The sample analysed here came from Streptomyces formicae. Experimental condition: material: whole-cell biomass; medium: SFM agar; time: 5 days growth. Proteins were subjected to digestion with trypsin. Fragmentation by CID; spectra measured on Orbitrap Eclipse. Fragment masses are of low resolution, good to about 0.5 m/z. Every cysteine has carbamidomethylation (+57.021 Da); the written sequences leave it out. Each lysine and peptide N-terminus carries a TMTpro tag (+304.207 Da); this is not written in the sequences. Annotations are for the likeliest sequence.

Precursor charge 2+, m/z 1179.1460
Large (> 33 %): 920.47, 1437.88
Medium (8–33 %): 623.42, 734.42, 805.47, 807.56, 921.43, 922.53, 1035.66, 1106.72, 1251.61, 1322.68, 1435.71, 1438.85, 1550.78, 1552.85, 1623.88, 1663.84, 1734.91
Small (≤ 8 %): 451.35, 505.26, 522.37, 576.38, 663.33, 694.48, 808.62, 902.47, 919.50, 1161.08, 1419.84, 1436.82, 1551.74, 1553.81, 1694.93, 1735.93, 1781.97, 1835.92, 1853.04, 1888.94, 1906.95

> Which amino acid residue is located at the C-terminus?
K, that is, lysine.

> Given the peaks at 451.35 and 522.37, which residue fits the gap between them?
Observed difference: 71.02. Matching residue: alanine (A). Residue mass: 71.04.

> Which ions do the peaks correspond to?
451.35 = y1; 522.37 = y2; 623.42 = y3; 694.48 = y4; 807.56 = y5; 922.53 = y6; 1035.66 = y7; 1106.72 = y8; 1437.88 = y11; 1552.85 = y12; 1623.88 = y13; 1694.93 = y14; 1781.97 = y15; 1853.04 = y16; 576.38 = b3; 663.33 = b4; 734.42 = b5; 805.47 = b6; 920.47 = b7; 1251.61 = b10; 1322.68 = b11; 1435.71 = b12; 1550.78 = b13; 1663.84 = b14; 1734.91 = b15; 1835.92 = b16; 1906.95 = b17; 1419.84 = y11-18; 902.47 = b7-18; 1888.94 = b17-18; 808.62 = y5 13C; 921.43 = b7 13C; 1436.82 = b12 13C; 1438.85 = y11 13C; 1551.74 = b13 13C; 1553.81 = y12 13C; 1735.93 = b15 13C

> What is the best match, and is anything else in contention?
AEASAADPYAALDLATAK
Estimated confidence: secure, 99%
Could also be: n/a

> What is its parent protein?
Ribosome hibernation promoting factor (hpf, A0A291Q904), residues 71 to 88.

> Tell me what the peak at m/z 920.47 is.
Peak m/z 920.47 -> b7: the first 7 residues (AEASAAD), charge 1+.